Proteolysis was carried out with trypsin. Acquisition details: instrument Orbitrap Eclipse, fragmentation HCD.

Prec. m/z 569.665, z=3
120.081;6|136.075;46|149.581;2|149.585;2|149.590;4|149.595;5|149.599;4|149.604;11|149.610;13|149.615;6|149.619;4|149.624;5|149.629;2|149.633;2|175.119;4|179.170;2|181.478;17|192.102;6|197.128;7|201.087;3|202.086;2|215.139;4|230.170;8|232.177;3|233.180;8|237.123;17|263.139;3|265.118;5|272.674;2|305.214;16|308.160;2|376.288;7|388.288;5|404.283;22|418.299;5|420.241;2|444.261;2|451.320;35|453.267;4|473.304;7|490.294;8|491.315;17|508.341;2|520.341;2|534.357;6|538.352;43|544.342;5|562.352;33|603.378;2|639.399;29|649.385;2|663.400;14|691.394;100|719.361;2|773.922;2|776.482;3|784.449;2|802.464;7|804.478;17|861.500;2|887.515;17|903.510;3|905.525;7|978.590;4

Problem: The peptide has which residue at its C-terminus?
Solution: It is lysine (K).

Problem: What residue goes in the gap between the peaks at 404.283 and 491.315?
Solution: The residue mass of serine (S) is 87.032, which matches the gap of 87.032.

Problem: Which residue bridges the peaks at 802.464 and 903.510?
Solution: For a gap of 101.046, the match is threonine (T), with residue mass 101.048.

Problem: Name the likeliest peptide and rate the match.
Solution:
1. (tmtpro)-VSAEITYTSK(tmtpro) (0.99)

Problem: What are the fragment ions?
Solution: 136.075 = immonium Y, 197.128 = int IT-H2O, 201.087 = int AE, 215.139 = int IT, 237.123 = int TY-CO, 265.118 = int TY, 305.214 = cleaved tag, 376.288 = a1, 404.283 = b1, 451.320 = y1, 473.304 = b2-H2O, 491.315 = b2, 520.341 = y2-H2O, 534.357 = a3, 538.352 = y2, 544.342 = b3-H2O, 562.352 = b3, 639.399 = y3, 663.400 = a4, 691.394 = b4, 776.482 = a5, 784.449 = y4-H2O, 802.464 = y4, 804.478 = b5, 887.515 = b6-H2O, 903.510 = y5, 905.525 = b6

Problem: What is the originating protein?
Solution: Putative cytosolic acyl coenzyme A thioester hydrolase-like (ACOT7L, Q6ZUV0, Homo sapiens), residues 46 to 55; it is shared, with other genes numbering 2.

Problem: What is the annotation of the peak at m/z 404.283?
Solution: For m/z 404.283, the assignment is b1: the first residue (V), charge 1+.

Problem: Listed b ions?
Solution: b1, b2, b3, b4, b5 and b6.